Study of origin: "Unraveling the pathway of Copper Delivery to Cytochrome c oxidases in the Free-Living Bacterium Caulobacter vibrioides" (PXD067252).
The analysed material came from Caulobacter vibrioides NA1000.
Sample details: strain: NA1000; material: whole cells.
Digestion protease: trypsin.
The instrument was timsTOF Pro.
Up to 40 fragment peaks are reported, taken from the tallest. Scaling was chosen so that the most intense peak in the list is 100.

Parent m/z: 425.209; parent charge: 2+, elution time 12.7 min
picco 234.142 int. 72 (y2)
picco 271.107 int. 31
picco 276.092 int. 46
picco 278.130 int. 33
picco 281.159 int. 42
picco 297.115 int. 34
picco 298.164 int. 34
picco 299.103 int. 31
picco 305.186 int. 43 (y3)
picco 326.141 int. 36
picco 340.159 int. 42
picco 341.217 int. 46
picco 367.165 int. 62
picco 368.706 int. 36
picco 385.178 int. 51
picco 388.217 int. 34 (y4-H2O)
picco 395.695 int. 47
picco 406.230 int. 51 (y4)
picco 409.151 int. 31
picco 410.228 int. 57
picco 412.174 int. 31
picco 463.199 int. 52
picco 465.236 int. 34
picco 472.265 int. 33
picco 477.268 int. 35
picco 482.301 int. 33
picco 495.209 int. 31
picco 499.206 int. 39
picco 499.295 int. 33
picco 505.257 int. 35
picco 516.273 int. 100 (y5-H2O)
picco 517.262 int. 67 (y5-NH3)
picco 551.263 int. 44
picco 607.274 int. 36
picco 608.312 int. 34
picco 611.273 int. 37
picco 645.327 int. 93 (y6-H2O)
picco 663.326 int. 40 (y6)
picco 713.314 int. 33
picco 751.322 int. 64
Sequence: WEQTASK
ID confidence: 98%
Could also be: none found
Modified residues: none
Calculated monoisotopic mass: 848.4028 Da
Matched intensity: 28%
Cleavages seen: 4 of 6
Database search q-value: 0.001
Organism: Caulobacter vibrioides
Order not fixed by the main ion series: E2-Q3, S6-K7